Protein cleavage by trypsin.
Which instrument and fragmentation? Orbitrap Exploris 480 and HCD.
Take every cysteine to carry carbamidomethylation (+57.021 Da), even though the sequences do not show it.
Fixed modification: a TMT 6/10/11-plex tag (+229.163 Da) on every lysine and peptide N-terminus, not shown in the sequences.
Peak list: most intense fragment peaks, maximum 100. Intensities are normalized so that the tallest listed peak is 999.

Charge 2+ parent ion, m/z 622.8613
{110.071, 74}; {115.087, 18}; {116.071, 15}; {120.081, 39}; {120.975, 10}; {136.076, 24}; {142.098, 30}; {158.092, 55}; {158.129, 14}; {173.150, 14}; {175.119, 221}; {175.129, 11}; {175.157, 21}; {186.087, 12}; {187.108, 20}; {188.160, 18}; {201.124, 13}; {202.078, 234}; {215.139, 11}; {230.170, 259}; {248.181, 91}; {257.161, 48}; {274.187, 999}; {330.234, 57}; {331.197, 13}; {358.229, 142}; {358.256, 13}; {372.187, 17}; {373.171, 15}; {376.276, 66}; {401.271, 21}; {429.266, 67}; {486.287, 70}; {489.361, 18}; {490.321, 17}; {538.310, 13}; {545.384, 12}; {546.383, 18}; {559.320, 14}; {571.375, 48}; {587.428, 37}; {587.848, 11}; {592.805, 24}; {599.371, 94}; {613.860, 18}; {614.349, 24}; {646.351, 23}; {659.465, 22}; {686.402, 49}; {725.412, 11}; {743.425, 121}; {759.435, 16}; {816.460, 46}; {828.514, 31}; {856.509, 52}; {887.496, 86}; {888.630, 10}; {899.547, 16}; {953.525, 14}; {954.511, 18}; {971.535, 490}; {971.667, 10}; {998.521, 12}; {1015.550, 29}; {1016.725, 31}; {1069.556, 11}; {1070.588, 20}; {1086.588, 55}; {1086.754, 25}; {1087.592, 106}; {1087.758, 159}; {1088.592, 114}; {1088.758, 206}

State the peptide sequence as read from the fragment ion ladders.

Precursor at m/z 622.8613 and 2+, hence neutral mass 1243.708 Da.

y ions in order from the C-terminus, measured from water plus a proton (19.018):
y1 175.119: +156.101 = R
y2 274.187: +99.068 = V
y? 559.320: +285.133 = a gap (could be E + R, or V + W, in either order)
y? 646.351: +87.031 = S
y? 759.435: +113.084 = L/I
y? 816.460: +57.025 = G
y? 887.496: +71.036 = A
The gap from the last y ion to the whole peptide (MH+) is 357.22, which corresponds to Q with the terminal +229.16

b series | from N-terminus | start H+ (1.007):
b1 358.229: +357.222 = Q with the terminal +229.16
b2 429.266: +71.037 = A
b3 486.287: +57.021 = G
b4 599.371: +113.084 = L/I
b5 686.402: +87.031 = S
b6 743.425: +57.023 = G
b7 856.509: +113.084 = L/I
b8 971.535: +115.026 = D
The whole peptide (MH+ - H2O) lies 255.17 above the last b ion, matching a gap (could be R + V, in either order)

The matched peptide is QAGLSGLDVR, calculated mass 1243.709 Da. The masses do not tell L from I, so that choice is not read from the ladders.

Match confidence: firm, 99%
Ion assignments:
y1-NH3 158.092
y1 175.119
internal-LS 201.124
tag ion 230.170
y2-NH3 257.161
y2 274.187
a1 330.234
b1 358.229
y3-NH3 372.187
internal-SGLD 373.171
a2 401.271
b2 429.266
b3 486.287
y5 559.320
a4 571.375
b4 599.371
parent-H2O^2+ 613.860
parent-NH3^2+ 614.349
y6 646.351
b5 686.402
b6-H2O 725.412
b6 743.425
y7 759.435
y8 816.460
a7 828.514
b7 856.509
y9 887.496
b8-H2O 953.525
b8-NH3 954.511
b8 971.535